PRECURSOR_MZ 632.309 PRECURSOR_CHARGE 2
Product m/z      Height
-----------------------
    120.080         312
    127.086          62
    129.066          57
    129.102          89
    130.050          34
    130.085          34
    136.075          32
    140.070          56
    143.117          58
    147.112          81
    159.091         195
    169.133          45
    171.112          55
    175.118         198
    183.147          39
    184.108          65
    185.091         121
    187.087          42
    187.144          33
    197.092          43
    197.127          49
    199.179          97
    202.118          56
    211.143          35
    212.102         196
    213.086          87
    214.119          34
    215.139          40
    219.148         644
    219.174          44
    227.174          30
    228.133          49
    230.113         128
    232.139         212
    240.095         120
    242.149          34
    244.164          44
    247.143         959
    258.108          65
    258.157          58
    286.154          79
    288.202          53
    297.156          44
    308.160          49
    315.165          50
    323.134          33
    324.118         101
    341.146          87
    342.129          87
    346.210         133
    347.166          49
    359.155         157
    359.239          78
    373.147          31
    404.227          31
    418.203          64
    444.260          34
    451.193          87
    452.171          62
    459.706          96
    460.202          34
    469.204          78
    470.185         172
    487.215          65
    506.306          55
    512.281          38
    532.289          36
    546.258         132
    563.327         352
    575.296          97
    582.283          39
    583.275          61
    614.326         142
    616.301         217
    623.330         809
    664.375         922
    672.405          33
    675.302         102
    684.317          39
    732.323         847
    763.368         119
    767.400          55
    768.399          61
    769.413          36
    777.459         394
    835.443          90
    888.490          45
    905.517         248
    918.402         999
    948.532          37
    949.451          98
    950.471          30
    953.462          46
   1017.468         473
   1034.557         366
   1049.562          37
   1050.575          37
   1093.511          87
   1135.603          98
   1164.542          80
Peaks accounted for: 918.402: y8; 247.143: b2; 732.323: y7; 219.148: a2; 1017.468: y9; 120.080: imm. F; 232.139: y2; 175.118: y1; 159.091: imm. W; 346.210: b3; 546.258: y5; 230.113: internal EQ-CO; 240.095: internal EQ-H2O; 675.302: y6; 459.706: y8 2+; 451.193: y8-NH3 2+; 1164.542: y10; 286.154: internal VW; 258.108: internal EQ; 418.203: y4; 258.157: internal VW-CO; 347.166: y3; 532.289: b4; 373.147: internal WGE
Best match: VFVWGEQADGR
Reliability: 99%
Modified residues: none | Calculated monoisotopic mass: 1262.6044 Da | Explained intensity: 44% | Bonds covered: 10 of 10 | Protein: HECT domain-containing protein (herc-1, Q9BL11) | Protein positions: 166-176 | Protein's organism: Caenorhabditis elegans | Order not fixed by the main ion series: none

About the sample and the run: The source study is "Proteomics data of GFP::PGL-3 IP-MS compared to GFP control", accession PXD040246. In terms of species, the sample is from Caenorhabditis elegans. Conditions of this sample: material: embryos; treatment: heat stress (26 °C); extract: GFP-Trap immunoprecipitation. The peptides come from proteins digested with trypsin. The instrument in this experiment was Orbitrap Exploris 480; ions were fragmented by HCD.